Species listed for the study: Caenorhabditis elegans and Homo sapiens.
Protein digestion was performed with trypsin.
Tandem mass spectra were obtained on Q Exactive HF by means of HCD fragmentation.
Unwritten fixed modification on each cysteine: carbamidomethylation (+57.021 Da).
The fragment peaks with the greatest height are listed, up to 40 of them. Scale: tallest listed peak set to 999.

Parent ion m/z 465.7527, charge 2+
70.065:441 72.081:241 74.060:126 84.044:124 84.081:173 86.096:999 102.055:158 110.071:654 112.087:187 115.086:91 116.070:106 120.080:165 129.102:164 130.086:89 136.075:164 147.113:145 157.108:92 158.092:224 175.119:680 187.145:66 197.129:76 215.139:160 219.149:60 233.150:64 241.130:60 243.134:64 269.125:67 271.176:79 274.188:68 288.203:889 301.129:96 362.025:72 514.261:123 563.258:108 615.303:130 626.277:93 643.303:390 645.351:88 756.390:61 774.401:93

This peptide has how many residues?
7 residues.

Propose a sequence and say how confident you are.
REVEELR (99%)

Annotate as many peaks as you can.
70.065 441 unassigned
72.081 241 imm(V)
74.060 126 unassigned
84.044 124 imm(E-H2O)
84.081 173 unassigned
86.096 999 imm(L/I)
102.055 158 imm(E)
110.071 654 unassigned
112.087 187 imm(R-NH3)
115.086 91 unassigned
116.070 106 unassigned
120.080 165 unassigned
129.102 164 unassigned
130.086 89 unassigned
136.075 164 unassigned
147.113 145 unassigned
157.108 92 y1-H2O
158.092 224 y1-NH3
175.119 680 y1
187.145 66 unassigned
197.129 76 unassigned
215.139 160 internal-EL-CO
219.149 60 unassigned
233.150 64 unassigned
241.130 60 unassigned
243.134 64 internal-EL
269.125 67 b2-NH3
271.176 79 y2-NH3
274.188 68 unassigned
288.203 889 y2
301.129 96 unassigned
362.025 72 unassigned
514.261 123 b4
563.258 108 unassigned
615.303 130 unassigned
626.277 93 b5-NH3
643.303 390 b5
645.351 88 y5
756.390 61 b6
774.401 93 y6

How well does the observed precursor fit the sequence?
Calculated m/z 465.7538 implies an error of -2.4 ppm.

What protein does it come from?
Regulator of microtubule dynamics protein 3 (RMDN3, Q96TC7, Homo sapiens), residues 106 to 112 (not unique: other genes encoding it, 1).

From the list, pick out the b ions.
b4, b5 and b6.